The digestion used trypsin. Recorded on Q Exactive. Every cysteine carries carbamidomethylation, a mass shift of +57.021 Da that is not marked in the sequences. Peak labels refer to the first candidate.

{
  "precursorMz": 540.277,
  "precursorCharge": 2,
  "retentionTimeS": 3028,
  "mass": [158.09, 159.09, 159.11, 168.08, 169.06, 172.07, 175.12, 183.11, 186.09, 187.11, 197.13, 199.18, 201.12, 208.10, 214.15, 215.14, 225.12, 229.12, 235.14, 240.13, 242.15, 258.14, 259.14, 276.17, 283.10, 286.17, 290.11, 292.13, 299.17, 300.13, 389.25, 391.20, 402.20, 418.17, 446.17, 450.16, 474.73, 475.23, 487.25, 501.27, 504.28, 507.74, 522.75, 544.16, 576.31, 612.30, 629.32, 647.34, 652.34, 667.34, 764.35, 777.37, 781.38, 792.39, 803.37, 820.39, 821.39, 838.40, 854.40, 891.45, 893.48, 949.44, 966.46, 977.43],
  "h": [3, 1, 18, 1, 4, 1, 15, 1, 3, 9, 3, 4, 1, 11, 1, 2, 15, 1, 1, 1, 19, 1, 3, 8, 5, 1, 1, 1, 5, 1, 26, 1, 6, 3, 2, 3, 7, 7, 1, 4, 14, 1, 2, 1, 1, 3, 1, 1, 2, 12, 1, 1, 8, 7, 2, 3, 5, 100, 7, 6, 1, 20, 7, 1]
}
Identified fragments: y1 (175.12), y2 (276.17), y3 (389.25), y4 (504.28), y5 (667.34), y6 (781.38), y6++ (391.20), y7 (838.40), y8 (966.46), b2 (242.15), b3 (299.17), y1-NH3 (158.09), y2-NH3 (259.14), y4-NH3 (487.25), y6-NH3 (764.35), y7-H2O (820.39), y8-NH3 (949.44), y8-H2O++ (474.73), b2-NH3 (225.12), a2 (214.15), int(GN) (172.07), int(QG) (186.09), int(LT-H2O) (197.13), int(DL-CO) (201.12), int(LT) (215.14), int(DL) (229.12), int(QGN) (300.13), int(GNYD) (450.16), y8-H2O++ 13C (475.23)
Proposed peptide: LQGNYDLTR (99%)
PTMs: none; Chemical formula: C46H74N14O16; Monoisotopic mass: 1078.5407 Da; Bonds covered: 8 of 8; Order taken from the database: none